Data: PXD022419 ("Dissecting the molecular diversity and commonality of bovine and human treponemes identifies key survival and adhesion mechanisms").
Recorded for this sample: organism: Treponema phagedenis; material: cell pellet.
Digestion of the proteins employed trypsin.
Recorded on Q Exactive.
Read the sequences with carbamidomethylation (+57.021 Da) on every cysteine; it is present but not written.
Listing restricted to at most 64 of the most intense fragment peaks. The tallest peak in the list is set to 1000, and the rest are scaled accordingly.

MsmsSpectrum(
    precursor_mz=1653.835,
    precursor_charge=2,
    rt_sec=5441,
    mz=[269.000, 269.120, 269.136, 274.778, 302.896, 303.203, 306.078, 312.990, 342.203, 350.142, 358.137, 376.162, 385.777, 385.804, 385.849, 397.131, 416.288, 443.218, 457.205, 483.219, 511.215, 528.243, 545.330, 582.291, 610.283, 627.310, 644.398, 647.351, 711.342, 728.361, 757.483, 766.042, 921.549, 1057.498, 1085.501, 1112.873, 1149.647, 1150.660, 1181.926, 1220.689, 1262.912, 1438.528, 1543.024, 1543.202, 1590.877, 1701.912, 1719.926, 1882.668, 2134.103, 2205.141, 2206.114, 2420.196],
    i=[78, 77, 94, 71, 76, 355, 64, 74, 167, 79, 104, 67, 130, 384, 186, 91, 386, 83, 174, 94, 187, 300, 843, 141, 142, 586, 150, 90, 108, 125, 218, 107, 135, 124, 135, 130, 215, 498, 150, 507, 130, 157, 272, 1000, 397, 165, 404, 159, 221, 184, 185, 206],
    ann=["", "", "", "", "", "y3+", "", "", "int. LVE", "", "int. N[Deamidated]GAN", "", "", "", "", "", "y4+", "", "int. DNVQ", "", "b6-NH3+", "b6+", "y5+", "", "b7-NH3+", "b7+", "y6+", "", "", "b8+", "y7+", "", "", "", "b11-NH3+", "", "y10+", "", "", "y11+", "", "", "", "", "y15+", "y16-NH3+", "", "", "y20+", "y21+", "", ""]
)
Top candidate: AVN[Deamidated]GANVTCTIASDNVQGAELATQYLVELVGK (medium)
Observed mass: 3305.655 Da